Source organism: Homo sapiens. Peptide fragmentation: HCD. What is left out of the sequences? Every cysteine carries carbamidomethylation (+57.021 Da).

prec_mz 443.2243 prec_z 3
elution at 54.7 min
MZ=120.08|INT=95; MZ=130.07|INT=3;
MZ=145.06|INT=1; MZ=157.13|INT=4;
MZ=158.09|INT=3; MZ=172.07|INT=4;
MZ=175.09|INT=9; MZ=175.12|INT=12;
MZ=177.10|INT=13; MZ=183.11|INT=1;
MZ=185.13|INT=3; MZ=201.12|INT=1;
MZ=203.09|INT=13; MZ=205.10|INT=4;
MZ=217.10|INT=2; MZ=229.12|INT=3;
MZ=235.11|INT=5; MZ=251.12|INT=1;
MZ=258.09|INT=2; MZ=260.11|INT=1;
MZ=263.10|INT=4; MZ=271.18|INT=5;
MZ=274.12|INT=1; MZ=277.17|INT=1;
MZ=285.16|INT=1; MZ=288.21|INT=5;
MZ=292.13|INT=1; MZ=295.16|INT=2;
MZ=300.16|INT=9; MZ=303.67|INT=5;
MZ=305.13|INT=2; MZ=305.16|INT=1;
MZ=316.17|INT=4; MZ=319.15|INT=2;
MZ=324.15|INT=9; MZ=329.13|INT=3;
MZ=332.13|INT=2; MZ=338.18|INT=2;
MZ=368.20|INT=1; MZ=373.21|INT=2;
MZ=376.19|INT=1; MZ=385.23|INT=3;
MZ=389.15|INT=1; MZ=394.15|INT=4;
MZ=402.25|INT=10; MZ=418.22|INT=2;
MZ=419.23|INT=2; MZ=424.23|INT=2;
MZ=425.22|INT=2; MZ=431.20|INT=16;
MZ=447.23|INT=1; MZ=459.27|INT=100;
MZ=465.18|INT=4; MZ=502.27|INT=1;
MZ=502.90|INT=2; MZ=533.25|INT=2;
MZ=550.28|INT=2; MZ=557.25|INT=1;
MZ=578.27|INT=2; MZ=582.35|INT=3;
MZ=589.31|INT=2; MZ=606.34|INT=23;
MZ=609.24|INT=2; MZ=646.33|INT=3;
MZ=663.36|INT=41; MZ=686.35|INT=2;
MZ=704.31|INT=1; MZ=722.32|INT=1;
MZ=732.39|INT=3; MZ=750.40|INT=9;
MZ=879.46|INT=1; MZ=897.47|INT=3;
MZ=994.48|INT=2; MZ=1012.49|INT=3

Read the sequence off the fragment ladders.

The 3+ precursor at m/z 443.2243 corresponds to a neutral mass of 1326.651 Da.

y series (read from the C-terminus; start 19.018, water plus a proton):
y1 175.12: +156.10 = R
y2 288.21: +113.09 = L/I
y3 402.25: +114.04 = N
y4 459.27: +57.02 = G
y5 606.34: +147.07 = F
y6 663.36: +57.02 = G
y7 750.40: +87.04 = S
y8 897.47: +147.07 = F
y9 1012.49: +115.02 = D
Subtracting the last y ion from MH+: 315.17 = residues not identified by this step

The b series goes from the N-terminus, and its starting value is a proton (1.007):
b2 203.09: +202.08 = a gap, perhaps A + M, or T + T
b3 316.17: +113.08 = L/I
b4 431.20: +115.03 = D
b5 578.27: +147.07 = F
b7 722.32: +144.05 = a gap, perhaps G + S

So far the sequence reads <gap 202.08>LDFSGFGNLR, with masses in place of the unread parts. Any L could be I.

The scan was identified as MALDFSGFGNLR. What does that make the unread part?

- MA: calculated 202.078, observed 202.08
Whole peptide: calculated 1326.639 Da, measured 1326.651.

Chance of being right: 99%
Peaks accounted for: 175.12 y1 +R, 288.21 y2 +L, 402.25 y3 +N, 459.27 y4 +G, 606.34 y5 +F, 303.67 y5(2+), 663.36 y6 +G, 750.40 y7 +S, 897.47 y8 +F, 1012.49 y9 +D, 203.09 b2 +MA, 316.17 b3 +L, 431.20 b4 +D, 578.27 b5 +F, 722.32 b7 +SG, 158.09 y1-NH3, 271.18 y2-NH3, 589.31 y5-NH3, 295.16 y5-NH3(2+), 646.33 y6-NH3, 732.39 y7-H2O, 879.46 y8-H2O, 994.48 y9-H2O, 704.31 b7-H2O, 175.09 a2, 550.28 a5, 145.06 SG internal, 157.13 AL-CO internal, 172.07 GN internal, 177.10 GF-CO internal, 185.13 AL internal, 201.12 LD-CO internal, 205.10 GF internal, 217.10 FS-H2O internal, 229.12 LD internal, 235.11 FS internal, 263.10 DF internal, 274.12 FSG-H2O internal, 285.16 GNL internal, 292.13 FSG internal, 300.16 ALD internal, 319.15 FGN internal, 376.19 LDF internal, 447.23 ALDF internal, 120.08 imm. F